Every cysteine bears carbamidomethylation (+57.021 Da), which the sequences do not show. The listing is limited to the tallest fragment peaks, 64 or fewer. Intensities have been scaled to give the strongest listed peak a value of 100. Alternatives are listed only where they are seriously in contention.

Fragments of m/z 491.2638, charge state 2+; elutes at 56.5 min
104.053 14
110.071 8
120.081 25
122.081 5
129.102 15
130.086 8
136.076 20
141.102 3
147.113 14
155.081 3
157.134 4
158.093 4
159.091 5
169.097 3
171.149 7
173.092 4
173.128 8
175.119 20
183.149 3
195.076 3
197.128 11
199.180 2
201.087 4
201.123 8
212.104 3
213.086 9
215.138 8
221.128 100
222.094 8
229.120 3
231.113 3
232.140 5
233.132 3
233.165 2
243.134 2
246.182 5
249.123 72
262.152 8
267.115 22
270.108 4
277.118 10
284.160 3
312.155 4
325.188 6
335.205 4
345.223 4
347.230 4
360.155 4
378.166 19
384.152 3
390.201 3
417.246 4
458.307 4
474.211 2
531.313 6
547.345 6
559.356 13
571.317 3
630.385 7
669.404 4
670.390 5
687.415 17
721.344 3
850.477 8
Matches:
* MYQTLLGR, 99%
Modifications: none
Formula: C43H72N12O12S
Monoisotopic mass: 980.5113 Da
Error: +1.7 ppm
Share of listed intensity explained: 24%
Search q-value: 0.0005
Measured neutral mass: 980.513 Da
Annotation:
- 175.119: y1 +R
- 232.140: y2 +G
- 345.223: y3 +L
- 458.307: y4 +L
- 559.356: y5 +T
- 687.415: y6 +Q
- 850.477: y7 +Y
- 158.093: y1-NH3
- 669.404: y6-H2O
- 670.390: y6-NH3
- 335.205: y6-H2O^2
- 267.115: a2
- 104.053: imm. M
- 136.076: imm. Y

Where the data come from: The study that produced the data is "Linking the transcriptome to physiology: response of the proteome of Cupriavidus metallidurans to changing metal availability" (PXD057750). Taxon: Cupriavidus metallidurans CH34. Proteins were subjected to digestion with trypsin. Spectra were acquired by HCD fragmentation; the instrument was Orbitrap Exploris 480.